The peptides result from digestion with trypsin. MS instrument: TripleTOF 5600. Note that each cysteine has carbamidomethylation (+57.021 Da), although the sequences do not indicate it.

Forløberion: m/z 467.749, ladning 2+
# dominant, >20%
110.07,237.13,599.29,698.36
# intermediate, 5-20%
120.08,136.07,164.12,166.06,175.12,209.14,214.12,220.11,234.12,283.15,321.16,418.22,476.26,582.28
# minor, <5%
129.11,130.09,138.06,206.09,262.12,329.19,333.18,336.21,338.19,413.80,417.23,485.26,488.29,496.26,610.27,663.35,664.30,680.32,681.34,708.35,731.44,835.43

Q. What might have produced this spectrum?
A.
  VHVNFYR: firm, 99%

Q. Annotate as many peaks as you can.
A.
m/z 110.07: imm H
m/z 120.08: imm F
m/z 136.07: imm Y
m/z 175.12: y1
m/z 209.14: a2
m/z 214.12: internal VN
m/z 237.13: b2
m/z 262.12: internal NF
m/z 321.16: y2-NH3
m/z 336.21: b3
m/z 338.19: y2
m/z 418.22: y6^2
m/z 485.26: y3
m/z 582.28: y4-NH3
m/z 599.29: y4
m/z 681.34: y5-NH3
m/z 698.36: y5
m/z 835.43: y6

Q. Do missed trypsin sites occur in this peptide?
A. No.

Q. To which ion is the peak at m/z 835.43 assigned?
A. It is y6 at m/z 835.43: the last 6 residues (HVNFYR), charge 1+.